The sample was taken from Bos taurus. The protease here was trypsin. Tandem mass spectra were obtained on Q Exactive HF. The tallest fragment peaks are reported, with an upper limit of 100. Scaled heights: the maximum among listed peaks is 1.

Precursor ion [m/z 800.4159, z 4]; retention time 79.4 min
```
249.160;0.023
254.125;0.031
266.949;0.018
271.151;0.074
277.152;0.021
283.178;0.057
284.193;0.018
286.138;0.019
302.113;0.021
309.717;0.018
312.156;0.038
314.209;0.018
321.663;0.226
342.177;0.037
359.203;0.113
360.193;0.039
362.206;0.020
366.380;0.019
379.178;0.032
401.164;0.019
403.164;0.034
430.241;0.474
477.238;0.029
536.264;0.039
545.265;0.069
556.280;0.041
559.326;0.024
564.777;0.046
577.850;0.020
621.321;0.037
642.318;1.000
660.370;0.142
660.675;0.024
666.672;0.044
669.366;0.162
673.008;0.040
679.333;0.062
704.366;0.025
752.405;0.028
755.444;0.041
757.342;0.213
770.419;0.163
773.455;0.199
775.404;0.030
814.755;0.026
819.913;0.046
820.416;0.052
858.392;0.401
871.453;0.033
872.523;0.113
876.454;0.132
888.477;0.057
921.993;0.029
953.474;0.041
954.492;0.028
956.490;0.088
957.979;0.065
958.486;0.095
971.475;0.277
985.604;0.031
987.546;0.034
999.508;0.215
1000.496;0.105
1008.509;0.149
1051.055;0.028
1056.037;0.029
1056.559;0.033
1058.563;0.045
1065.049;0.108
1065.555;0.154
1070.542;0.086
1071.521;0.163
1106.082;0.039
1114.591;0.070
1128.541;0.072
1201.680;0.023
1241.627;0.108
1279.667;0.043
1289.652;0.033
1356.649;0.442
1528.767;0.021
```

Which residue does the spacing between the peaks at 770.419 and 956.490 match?
Delta = 186.071; match: tryptophan (W) (residue mass 186.079).

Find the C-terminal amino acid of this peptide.
R, that is, arginine.

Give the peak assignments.
359.203 [y3 +PSR]; 430.241 [y4 +A]; 545.265 [y5 +D]; 642.318 [y6 +P]; 321.663 [y6++]; 757.342 [y7 +D]; 379.178 [y7++]; 858.392 [y8 +T]; 971.475 [y9 +L]; 1070.542 [y10 +V]; 921.993 [y17++]; 271.151 [b2 +NR]; 556.280 [b5 +PTS]; 669.366 [b6 +I]; 770.419 [b7 +T]; 956.490 [b8 +W]; 1071.521 [b9 +D]; 536.264 [b9++]; 1128.541 [b10 +G]; 564.777 [b10++]; 1241.627 [b11 +L]; 621.321 [b11++]; 1356.649 [b12 +D]; 819.913 [b15++ +PGK]; 876.454 [b16++ +L]; 957.979 [b17++ +Y]; 1008.509 [b18++ +T]; 1065.049 [b19++ +L]; 1114.591 [b20++ +V]; 342.177 [y3-NH3]; 953.474 [y9-H2O]; 477.238 [y9-H2O++]; 254.125 [b2-NH3]; 752.405 [b7-H2O]; 999.508 [b18-H2O++]; 1056.037 [b19-H2O++]; 1106.082 [b20-NH3++]; 249.160 [int(LY-CO)]; 277.152 [int(LY)]; 283.178 [int(PGK)]; 286.138 [int(PTS)]; 302.113 [int(WD)]; 314.209 [int(TLV)]; 401.164 [int(DGLD)]; 559.326 [int(PGKLY)]; 660.370 [int(PGKLYT)]; 820.416 [b15++ 13C]; 958.486 [b17++ 13C]; 1065.555 [b19++ 13C]

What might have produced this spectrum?
NRPTSITWDGLDPGKLYTLVLTDPDAPSR (0.99)

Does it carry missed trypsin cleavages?
1 missed, following K15.

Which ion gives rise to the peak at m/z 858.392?
The ion y8 gives the peak at m/z 858.392; it corresponds to the last 8 residues (TDPDAPSR), charge 1+.